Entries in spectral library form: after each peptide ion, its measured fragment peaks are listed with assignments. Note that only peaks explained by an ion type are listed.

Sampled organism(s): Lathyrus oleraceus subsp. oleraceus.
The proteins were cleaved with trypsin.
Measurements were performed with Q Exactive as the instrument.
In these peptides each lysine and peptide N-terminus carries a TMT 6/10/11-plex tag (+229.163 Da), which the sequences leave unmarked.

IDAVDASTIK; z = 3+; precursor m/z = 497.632
230.1701 <637> intact tag
315.2589 <98> a1
343.2540 <90> b1
376.2753 <1000> y1
458.2810 <753> b2
489.3598 <379> y2
501.3231 <126> a3
529.3181 <873> b3
590.4073 <149> y3
600.3928 <70> a4
628.3862 <323> b4
677.4401 <72> y4
743.4133 <773> b5
814.4481 <65> b6
883.4722 <70> b7-18
Reliability: 0.99

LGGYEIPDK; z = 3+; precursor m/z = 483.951
136.0756 <174> imm. Y
185.0920 <50> PD-28 internal
213.0867 <21> PD internal
230.1700 <528> intact tag
315.2589 <129> a1
343.2537 <165> b1
359.2483 <18> y1-17
372.2798 <11> a2
376.2751 <775> y1
400.2753 <137> b2
429.3020 <69> a3
457.2968 <622> b3
473.2916 <16> y2-18
491.3023 <688> y2
588.3549 <1000> y3
592.3649 <701> a4
620.3596 <635> b4
721.4073 <637> a5
749.4022 <697> b5
Reliability: 0.99

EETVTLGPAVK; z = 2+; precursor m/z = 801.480
226.1183 <67> GPA internal
230.1700 <1000> intact tag
331.2188 <184> a1
359.2121 <344> b1
376.2753 <657> y1
460.2603 <192> a2
475.3439 <229> y2
488.2553 <414> b2
561.3077 <163> a3
571.2919 <102> b3-18
589.3027 <561> b3
643.4327 <350> y4
660.3759 <179> a4
670.3619 <73> b4-18
688.3703 <435> b4
700.4547 <564> y5
771.4066 <304> b5-18
789.4185 <514> b5
813.5388 <166> y6
884.4930 <126> b6-18
902.5026 <158> b6
914.5853 <170> y7
959.5244 <286> b7
1013.6558 <65> y8
1127.6129 <79> b9
1601.9470 <435> precursor
Reliability: 0.99